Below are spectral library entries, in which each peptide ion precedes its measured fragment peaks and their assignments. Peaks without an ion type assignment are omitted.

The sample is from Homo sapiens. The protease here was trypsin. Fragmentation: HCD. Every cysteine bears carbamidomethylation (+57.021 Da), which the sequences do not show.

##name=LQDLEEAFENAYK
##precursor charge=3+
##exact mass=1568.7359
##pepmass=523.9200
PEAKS
m=842.414 h=4 = y7, m=771.372 h=13 = y6
m=624.299 h=15 = y5, m=607.280 h=3 = y10²⁺
m=606.285 h=3 = y5-H2O, m=495.259 h=4 = y4
m=391.165 h=4 = internal FEN, m=381.213 h=3 = y3
m=357.178 h=25 = b3, m=315.129 h=3 = internal ENA
m=310.176 h=4 = y2, m=277.118 h=4 = internal FE
m=249.124 h=5 = internal FE-CO, m=243.134 h=4 = internal LE
m=242.149 h=10 = b2, m=229.120 h=10 = internal DL
m=225.124 h=4 = b2-NH3, m=215.139 h=10 = internal LE-CO
m=201.124 h=15 = internal DL-CO, m=201.088 h=4 = internal EA
m=186.088 h=4 = internal NA, m=147.113 h=23 = y1
m=147.077 h=2 = y2-NH3²⁺, m=136.076 h=47 = Imm-Y
m=130.086 h=15 = y1-NH3, m=129.102 h=38 = y1-H2O
m=120.081 h=100 = Imm-F, m=102.056 h=24 = Imm-E
m=101.071 h=4 = Imm-Q
END
Match probability: 99%